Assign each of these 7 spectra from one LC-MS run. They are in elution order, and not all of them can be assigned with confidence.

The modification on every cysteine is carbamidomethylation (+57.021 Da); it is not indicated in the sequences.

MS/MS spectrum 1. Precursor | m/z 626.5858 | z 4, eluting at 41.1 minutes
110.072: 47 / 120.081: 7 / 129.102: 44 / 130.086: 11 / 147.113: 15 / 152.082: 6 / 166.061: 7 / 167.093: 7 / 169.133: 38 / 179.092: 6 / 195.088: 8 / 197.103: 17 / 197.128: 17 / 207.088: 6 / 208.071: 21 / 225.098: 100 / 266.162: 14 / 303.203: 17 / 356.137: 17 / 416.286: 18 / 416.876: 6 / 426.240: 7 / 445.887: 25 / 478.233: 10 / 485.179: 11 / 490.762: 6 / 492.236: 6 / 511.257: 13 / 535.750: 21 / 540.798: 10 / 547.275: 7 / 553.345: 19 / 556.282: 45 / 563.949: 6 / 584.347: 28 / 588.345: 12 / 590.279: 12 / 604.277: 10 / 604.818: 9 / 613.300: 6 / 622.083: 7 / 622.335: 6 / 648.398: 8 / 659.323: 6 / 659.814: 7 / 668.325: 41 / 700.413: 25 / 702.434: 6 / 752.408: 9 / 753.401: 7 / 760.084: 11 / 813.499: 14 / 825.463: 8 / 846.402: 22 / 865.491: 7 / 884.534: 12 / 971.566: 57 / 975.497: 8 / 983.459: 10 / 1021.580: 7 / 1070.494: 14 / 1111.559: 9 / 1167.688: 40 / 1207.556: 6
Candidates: {"SHMELK[+42.0106]TSDHKPVSALFHIGVK": "moderate, 70%", "SHMELKTSDHK[+42.0106]PVSALFHIGVK": "very low, 30%"}
The site of the modification is ambiguous.
Peak assignments (best match):
110.072: 47 [H immonium] / 120.081: 7 [F immonium] / 129.102: 44 [y1-H2O] / 130.086: 11 [y1-NH3] / 147.113: 15 [y1] / 152.082: 6 [?] / 166.061: 7 [?] / 167.093: 7 [?] / 169.133: 38 [internal PV-CO] / 179.092: 6 [?] / 195.088: 8 [?] / 197.103: 17 [a2] / 197.128: 17 [internal PV] / 207.088: 6 [b2-H2O] / 208.071: 21 [?] / 225.098: 100 [b2] / 266.162: 14 [internal HK] / 303.203: 17 [y3] / 356.137: 17 [b3] / 416.286: 18 [y4] / 416.876: 6 [?] / 426.240: 7 [?] / 445.887: 25 [?] / 478.233: 10 [?] / 485.179: 11 [b4] / 490.762: 6 [?] / 492.236: 6 [?] / 511.257: 13 [?] / 535.750: 21 [?] / 540.798: 10 [?] / 547.275: 7 [?] / 553.345: 19 [y5] / 556.282: 45 [?] / 563.949: 6 [?] / 584.347: 28 [y11^2] / 588.345: 12 [?] / 590.279: 12 [?] / 604.277: 10 [?] / 604.818: 9 [?] / 613.300: 6 [?] / 622.083: 7 [precursor-H2O^4] / 622.335: 6 [precursor-H2O^4+i] / 648.398: 8 [y12^2] / 659.323: 6 [?] / 659.814: 7 [b11-H2O^2] / 668.325: 41 [?] / 700.413: 25 [y6] / 702.434: 6 [?] / 752.408: 9 [?] / 753.401: 7 [?] / 760.084: 11 [?] / 813.499: 14 [y7] / 825.463: 8 [?] / 846.402: 22 [?] / 865.491: 7 [?] / 884.534: 12 [y8] / 971.566: 57 [y9] / 975.497: 8 [?] / 983.459: 10 [?] / 1021.580: 7 [?] / 1070.494: 14 [?] / 1111.559: 9 [?] / 1167.688: 40 [y11] / 1207.556: 6 [?]

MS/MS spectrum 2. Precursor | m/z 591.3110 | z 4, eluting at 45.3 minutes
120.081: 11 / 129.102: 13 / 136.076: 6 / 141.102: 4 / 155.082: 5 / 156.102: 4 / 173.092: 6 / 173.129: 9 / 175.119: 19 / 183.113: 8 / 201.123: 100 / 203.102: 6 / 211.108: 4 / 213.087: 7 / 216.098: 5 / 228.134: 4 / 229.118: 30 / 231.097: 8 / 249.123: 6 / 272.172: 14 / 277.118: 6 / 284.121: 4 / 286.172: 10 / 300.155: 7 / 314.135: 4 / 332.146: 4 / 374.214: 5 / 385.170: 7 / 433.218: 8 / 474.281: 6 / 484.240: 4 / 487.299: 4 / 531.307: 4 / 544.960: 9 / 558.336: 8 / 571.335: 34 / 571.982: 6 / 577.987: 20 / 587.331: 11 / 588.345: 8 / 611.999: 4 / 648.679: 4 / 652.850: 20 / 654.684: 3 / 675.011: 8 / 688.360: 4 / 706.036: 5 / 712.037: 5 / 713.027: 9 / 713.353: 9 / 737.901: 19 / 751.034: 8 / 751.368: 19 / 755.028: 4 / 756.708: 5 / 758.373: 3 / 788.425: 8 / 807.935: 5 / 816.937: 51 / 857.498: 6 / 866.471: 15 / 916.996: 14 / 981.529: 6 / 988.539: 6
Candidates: {"DIATETVGTGIMGKMGNKGGVAVR": "very high, 99%"}
Calculated mass: 2361.2145 Da
Peak assignments:
120.081: 11 [?] / 129.102: 13 [?] / 136.076: 6 [?] / 141.102: 4 [?] / 155.082: 5 [internal AT-H2O] / 156.102: 4 [?] / 173.092: 6 [internal AT] / 173.129: 9 [?] / 175.119: 19 [y1] / 183.113: 8 [?] / 201.123: 100 [a2] / 203.102: 6 [internal TE-CO] / 211.108: 4 [b2-H2O] / 213.087: 7 [internal TE-H2O] / 216.098: 5 [internal GTG] / 228.134: 4 [internal GVA] / 229.118: 30 [b2] / 231.097: 8 [internal TE] / 249.123: 6 [?] / 272.172: 14 [?] / 277.118: 6 [?] / 284.121: 4 [?] / 286.172: 10 [?] / 300.155: 7 [b3] / 314.135: 4 [internal TET-H2O] / 332.146: 4 [internal TET] / 374.214: 5 [?] / 385.170: 7 [?] / 433.218: 8 [?] / 474.281: 6 [?] / 484.240: 4 [?] / 487.299: 4 [?] / 531.307: 4 [?] / 544.960: 9 [y17^3] / 558.336: 8 [y6] / 571.335: 34 [?] / 571.982: 6 [?] / 577.987: 20 [y18^3] / 587.331: 11 [y12^2] / 588.345: 8 [?] / 611.999: 4 [?] / 648.679: 4 [?] / 652.850: 20 [y13^2] / 654.684: 3 [y20^3] / 675.011: 8 [?] / 688.360: 4 [y21^3] / 706.036: 5 [?] / 712.037: 5 [y22^3] / 713.027: 9 [?] / 713.353: 9 [?] / 737.901: 19 [y15^2] / 751.034: 8 [?] / 751.368: 19 [?] / 755.028: 4 [?] / 756.708: 5 [?] / 758.373: 3 [?] / 788.425: 8 [y16^2] / 807.935: 5 [y17-H2O^2] / 816.937: 51 [y17^2] / 857.498: 6 [y9] / 866.471: 15 [y18^2] / 916.996: 14 [y19^2] / 981.529: 6 [?] / 988.539: 6 [y10]

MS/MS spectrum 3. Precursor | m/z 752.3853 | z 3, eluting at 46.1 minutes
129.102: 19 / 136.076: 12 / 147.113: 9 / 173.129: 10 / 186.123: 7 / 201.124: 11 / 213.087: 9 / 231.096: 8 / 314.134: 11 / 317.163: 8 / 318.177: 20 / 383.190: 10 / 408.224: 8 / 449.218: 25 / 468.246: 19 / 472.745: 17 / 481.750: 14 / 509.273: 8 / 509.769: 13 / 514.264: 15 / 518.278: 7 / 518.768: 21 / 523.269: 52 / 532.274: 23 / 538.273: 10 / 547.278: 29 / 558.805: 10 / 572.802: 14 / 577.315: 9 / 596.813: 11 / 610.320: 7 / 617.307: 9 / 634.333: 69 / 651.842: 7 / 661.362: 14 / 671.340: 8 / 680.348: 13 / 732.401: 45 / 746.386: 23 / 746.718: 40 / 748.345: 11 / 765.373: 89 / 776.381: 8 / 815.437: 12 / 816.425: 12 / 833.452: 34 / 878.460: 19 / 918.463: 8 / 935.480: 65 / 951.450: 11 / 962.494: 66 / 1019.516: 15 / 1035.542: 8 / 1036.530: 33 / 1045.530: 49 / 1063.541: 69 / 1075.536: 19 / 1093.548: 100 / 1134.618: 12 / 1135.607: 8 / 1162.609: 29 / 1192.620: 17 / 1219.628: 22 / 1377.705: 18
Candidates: {"YIRDIATETVGTGIMGKMGNK": "very high, 99%"}
Calculated mass: 2254.1450 Da
Peak assignments:
129.102: 19 [y1-H2O] / 136.076: 12 [Y immonium] / 147.113: 9 [y1] / 173.129: 10 [internal TV-CO] / 186.123: 7 [internal GK] / 201.124: 11 [internal TV] / 213.087: 9 [internal TE-H2O] / 231.096: 8 [internal TE] / 314.134: 11 [?] / 317.163: 8 [internal MGK] / 318.177: 20 [y3] / 383.190: 10 [y7^2] / 408.224: 8 [b7-H2O^2] / 449.218: 25 [y4] / 468.246: 19 [y9^2] / 472.745: 17 [b8-H2O^2] / 481.750: 14 [b8^2] / 509.273: 8 [?] / 509.769: 13 [?] / 514.264: 15 [?] / 518.278: 7 [?] / 518.768: 21 [y10^2] / 523.269: 52 [b9-H2O^2] / 532.274: 23 [b9^2] / 538.273: 10 [y11-H2O^2] / 547.278: 29 [y11^2] / 558.805: 10 [?] / 572.802: 14 [b10-H2O^2] / 577.315: 9 [y5] / 596.813: 11 [y12^2] / 610.320: 7 [b11^2] / 617.307: 9 [y6-NH3] / 634.333: 69 [y6] / 651.842: 7 [b12-H2O^2] / 661.362: 14 [b5] / 671.340: 8 [?] / 680.348: 13 [b13-H2O^2] / 732.401: 45 [b6] / 746.386: 23 [precursor-H2O^3] / 746.718: 40 [precursor-NH3^3] / 748.345: 11 [y7-NH3] / 765.373: 89 [y7] / 776.381: 8 [?] / 815.437: 12 [b7-H2O] / 816.425: 12 [b7-NH3] / 833.452: 34 [b7] / 878.460: 19 [y8] / 918.463: 8 [?] / 935.480: 65 [y9] / 951.450: 11 [?] / 962.494: 66 [b8] / 1019.516: 15 [?] / 1035.542: 8 [a9] / 1036.530: 33 [y10] / 1045.530: 49 [b9-H2O] / 1063.541: 69 [b9] / 1075.536: 19 [y11-H2O] / 1093.548: 100 [y11] / 1134.618: 12 [a10] / 1135.607: 8 [?] / 1162.609: 29 [b10] / 1192.620: 17 [y12] / 1219.628: 22 [b11] / 1377.705: 18 [b13]

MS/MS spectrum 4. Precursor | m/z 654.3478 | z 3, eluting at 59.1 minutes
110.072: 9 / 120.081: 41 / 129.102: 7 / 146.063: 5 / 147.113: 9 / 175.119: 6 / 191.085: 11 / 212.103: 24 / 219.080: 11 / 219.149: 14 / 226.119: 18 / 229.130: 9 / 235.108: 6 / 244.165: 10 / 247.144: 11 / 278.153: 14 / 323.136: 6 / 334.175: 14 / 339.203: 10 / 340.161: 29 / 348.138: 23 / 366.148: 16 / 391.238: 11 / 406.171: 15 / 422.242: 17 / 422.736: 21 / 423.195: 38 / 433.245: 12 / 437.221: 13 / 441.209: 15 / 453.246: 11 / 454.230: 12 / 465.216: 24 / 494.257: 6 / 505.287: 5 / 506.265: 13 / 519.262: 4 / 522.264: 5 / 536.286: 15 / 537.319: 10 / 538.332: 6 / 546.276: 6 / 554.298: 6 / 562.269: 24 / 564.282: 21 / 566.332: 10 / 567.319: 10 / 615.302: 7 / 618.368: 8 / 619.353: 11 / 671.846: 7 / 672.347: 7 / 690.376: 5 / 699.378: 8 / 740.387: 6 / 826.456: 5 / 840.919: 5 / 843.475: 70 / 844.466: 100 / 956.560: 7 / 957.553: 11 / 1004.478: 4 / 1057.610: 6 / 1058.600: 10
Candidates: {"MSFVVPNQTLPQLN[+0.9840]IMK": "very low, 35%", "MSFVVPN[+0.9840]QTLPQLNIMK": "very low, 30%", "MSFVVPNQ[+0.9840]TLPQLNIMK": "very low, 20%", "MSFVVPNQTLPQLNIMK picked at isotope +1": "very low, 10%"}
Peak assignments (best match):
110.072: 9 [?] / 120.081: 41 [F immonium] / 129.102: 7 [y1-H2O] / 146.063: 5 [?] / 147.113: 9 [y1] / 175.119: 6 [?] / 191.085: 11 [a2] / 212.103: 24 [internal PN] / 219.080: 11 [b2] / 219.149: 14 [internal FV-CO] / 226.119: 18 [internal PQ] / 229.130: 9 [?] / 235.108: 6 [internal SF] / 244.165: 10 [?] / 247.144: 11 [internal FV] / 278.153: 14 [y2] / 323.136: 6 [?] / 334.175: 14 [internal SFV] / 339.203: 10 [internal LPQ] / 340.161: 29 [internal PNQ] / 348.138: 23 [b3-H2O] / 366.148: 16 [b3] / 391.238: 11 [y3] / 406.171: 15 [?] / 422.242: 17 [?] / 422.736: 21 [y7^2] / 423.195: 38 [?] / 433.245: 12 [internal SFVV] / 437.221: 13 [a4] / 441.209: 15 [internal PNQT] / 453.246: 11 [?] / 454.230: 12 [internal PQLN[+0.9840]] / 465.216: 24 [b4] / 494.257: 6 [?] / 505.287: 5 [?] / 506.265: 13 [y4] / 519.262: 4 [?] / 522.264: 5 [?] / 536.286: 15 [?] / 537.319: 10 [?] / 538.332: 6 [?] / 546.276: 6 [b5-H2O] / 554.298: 6 [internal PNQTL] / 562.269: 24 [?] / 564.282: 21 [b5] / 566.332: 10 [?] / 567.319: 10 [?] / 615.302: 7 [?] / 618.368: 8 [?] / 619.353: 11 [y5] / 671.846: 7 [?] / 672.347: 7 [?] / 690.376: 5 [y12-H2O^2] / 699.378: 8 [y12^2] / 740.387: 6 [y13-NH3^2] / 826.456: 5 [?] / 840.919: 5 [?] / 843.475: 70 [?] / 844.466: 100 [y7] / 956.560: 7 [?] / 957.553: 11 [y8] / 1004.478: 4 [b9] / 1057.610: 6 [?] / 1058.600: 10 [y9]

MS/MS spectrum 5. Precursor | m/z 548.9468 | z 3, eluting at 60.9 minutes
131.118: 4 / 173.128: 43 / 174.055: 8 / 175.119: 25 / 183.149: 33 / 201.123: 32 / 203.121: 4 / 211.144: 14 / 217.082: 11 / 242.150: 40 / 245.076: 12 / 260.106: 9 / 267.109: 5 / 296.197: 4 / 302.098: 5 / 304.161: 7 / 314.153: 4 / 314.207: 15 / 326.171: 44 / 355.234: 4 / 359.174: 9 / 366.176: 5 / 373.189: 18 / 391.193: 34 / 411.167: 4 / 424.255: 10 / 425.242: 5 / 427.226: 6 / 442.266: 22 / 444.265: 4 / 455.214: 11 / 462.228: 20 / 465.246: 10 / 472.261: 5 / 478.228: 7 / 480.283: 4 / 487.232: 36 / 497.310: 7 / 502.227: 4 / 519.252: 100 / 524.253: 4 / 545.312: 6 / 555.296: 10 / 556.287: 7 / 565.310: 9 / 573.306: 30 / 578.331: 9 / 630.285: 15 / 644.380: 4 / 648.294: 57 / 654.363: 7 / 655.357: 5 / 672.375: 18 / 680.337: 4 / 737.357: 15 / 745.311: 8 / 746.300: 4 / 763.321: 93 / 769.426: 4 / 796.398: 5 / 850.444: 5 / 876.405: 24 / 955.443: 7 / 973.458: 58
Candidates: {"SLLQMVPLDEGASER": "very high, 99%"}
Calculated mass: 1643.8189 Da
Peak assignments:
131.118: 4 [?] / 173.128: 43 [a2] / 174.055: 8 [?] / 175.119: 25 [y1] / 183.149: 33 [internal PL-CO] / 201.123: 32 [b2] / 203.121: 4 [?] / 211.144: 14 [internal PL] / 217.082: 11 [internal SE] / 242.150: 40 [internal LQ] / 245.076: 12 [internal DE] / 260.106: 9 [internal QM] / 267.109: 5 [?] / 296.197: 4 [b3-H2O] / 302.098: 5 [internal DEG] / 304.161: 7 [y2] / 314.153: 4 [?] / 314.207: 15 [b3] / 326.171: 44 [internal PLD] / 355.234: 4 [internal LLQ] / 359.174: 9 [internal QMV] / 366.176: 5 [?] / 373.189: 18 [internal LQM] / 391.193: 34 [y3] / 411.167: 4 [?] / 424.255: 10 [b4-H2O] / 425.242: 5 [b4-NH3] / 427.226: 6 [?] / 442.266: 22 [b4] / 444.265: 4 [?] / 455.214: 11 [internal PLDE] / 462.228: 20 [y4] / 465.246: 10 [?] / 472.261: 5 [internal LQMV] / 478.228: 7 [y9-H2O^2] / 480.283: 4 [?] / 487.232: 36 [y9^2] / 497.310: 7 [?] / 502.227: 4 [y5-NH3] / 519.252: 100 [y5] / 524.253: 4 [?] / 545.312: 6 [a5] / 555.296: 10 [b5-H2O] / 556.287: 7 [?] / 565.310: 9 [?] / 573.306: 30 [b5] / 578.331: 9 [?] / 630.285: 15 [y6-H2O] / 644.380: 4 [a6] / 648.294: 57 [y6] / 654.363: 7 [b6-H2O] / 655.357: 5 [?] / 672.375: 18 [b6] / 680.337: 4 [?] / 737.357: 15 [?] / 745.311: 8 [y7-H2O] / 746.300: 4 [y7-NH3] / 763.321: 93 [y7] / 769.426: 4 [b7] / 796.398: 5 [?] / 850.444: 5 [?] / 876.405: 24 [y8] / 955.443: 7 [y9-H2O] / 973.458: 58 [y9]

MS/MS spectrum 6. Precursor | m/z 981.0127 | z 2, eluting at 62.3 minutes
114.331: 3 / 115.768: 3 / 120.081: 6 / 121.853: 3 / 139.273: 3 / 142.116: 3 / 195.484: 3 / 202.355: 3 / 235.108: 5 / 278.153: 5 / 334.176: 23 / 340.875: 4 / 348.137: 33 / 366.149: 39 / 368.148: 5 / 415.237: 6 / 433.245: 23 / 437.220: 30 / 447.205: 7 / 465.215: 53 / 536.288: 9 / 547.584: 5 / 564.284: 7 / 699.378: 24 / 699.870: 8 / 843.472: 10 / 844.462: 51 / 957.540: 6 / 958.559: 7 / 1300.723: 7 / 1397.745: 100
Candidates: {"MSFVVPNQTLPQLN[+0.9840]IMK": "low, 45%", "MSFVVPNQTLPQ[+0.9840]LNIMK": "low, 40%"}
The site of the modification is ambiguous.
Peak assignments (best match):
114.331: 3 [?] / 115.768: 3 [?] / 120.081: 6 [F immonium] / 121.853: 3 [?] / 139.273: 3 [?] / 142.116: 3 [?] / 195.484: 3 [?] / 202.355: 3 [?] / 235.108: 5 [internal SF] / 278.153: 5 [y2] / 334.176: 23 [internal SFV] / 340.875: 4 [?] / 348.137: 33 [b3-H2O] / 366.149: 39 [b3] / 368.148: 5 [?] / 415.237: 6 [?] / 433.245: 23 [internal SFVV] / 437.220: 30 [a4] / 447.205: 7 [b4-H2O] / 465.215: 53 [b4] / 536.288: 9 [a5] / 547.584: 5 [?] / 564.284: 7 [b5] / 699.378: 24 [y12^2] / 699.870: 8 [?] / 843.472: 10 [?] / 844.462: 51 [y7] / 957.540: 6 [y8] / 958.559: 7 [?] / 1300.723: 7 [?] / 1397.745: 100 [y12]

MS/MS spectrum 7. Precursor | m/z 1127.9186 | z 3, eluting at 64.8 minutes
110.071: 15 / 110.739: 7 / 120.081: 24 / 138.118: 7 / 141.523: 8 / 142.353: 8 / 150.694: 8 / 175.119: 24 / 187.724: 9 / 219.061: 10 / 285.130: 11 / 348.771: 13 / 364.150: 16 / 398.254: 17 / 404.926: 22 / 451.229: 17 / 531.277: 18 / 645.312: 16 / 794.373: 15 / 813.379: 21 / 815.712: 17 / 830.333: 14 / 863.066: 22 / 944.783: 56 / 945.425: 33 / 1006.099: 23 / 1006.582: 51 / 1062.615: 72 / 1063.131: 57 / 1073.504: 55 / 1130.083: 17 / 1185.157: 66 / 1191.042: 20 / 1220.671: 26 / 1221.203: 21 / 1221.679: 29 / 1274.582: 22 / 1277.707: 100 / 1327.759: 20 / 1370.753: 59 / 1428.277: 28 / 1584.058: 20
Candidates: {"FSEYNSVNANMIATLFTSLLLRPPPNLMAR picked at isotope +1": "low, 55%", "FSEYN[+0.9840]SVNANMIATLFTSLLLRPPPNLMAR": "very low, 30%"}
The 1 Da shift has two readings: isotope or deamidation.
Peak assignments (best match):
110.071: 15 [?] / 110.739: 7 [?] / 120.081: 24 [F immonium] / 138.118: 7 [?] / 141.523: 8 [?] / 142.353: 8 [?] / 150.694: 8 [?] / 175.119: 24 [y1] / 187.724: 9 [?] / 219.061: 10 [?] / 285.130: 11 [?] / 348.771: 13 [?] / 364.150: 16 [b3] / 398.254: 17 [?] / 404.926: 22 [?] / 451.229: 17 [?] / 531.277: 18 [?] / 645.312: 16 [?] / 794.373: 15 [?] / 813.379: 21 [?] / 815.712: 17 [?] / 830.333: 14 [?] / 863.066: 22 [?] / 944.783: 56 [?] / 945.425: 33 [?] / 1006.099: 23 [y18^2] / 1006.582: 51 [?] / 1062.615: 72 [y19^2] / 1063.131: 57 [?] / 1073.504: 55 [?] / 1130.083: 17 [?] / 1185.157: 66 [y21^2] / 1191.042: 20 [?] / 1220.671: 26 [y22^2] / 1221.203: 21 [?] / 1221.679: 29 [?] / 1274.582: 22 [?] / 1277.707: 100 [y23^2] / 1327.759: 20 [?] / 1370.753: 59 [y25^2] / 1428.277: 28 [?] / 1584.058: 20 [?]

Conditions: The material is from Homo sapiens. Protein digestion was performed with trypsin. Fragmentation mode: HCD.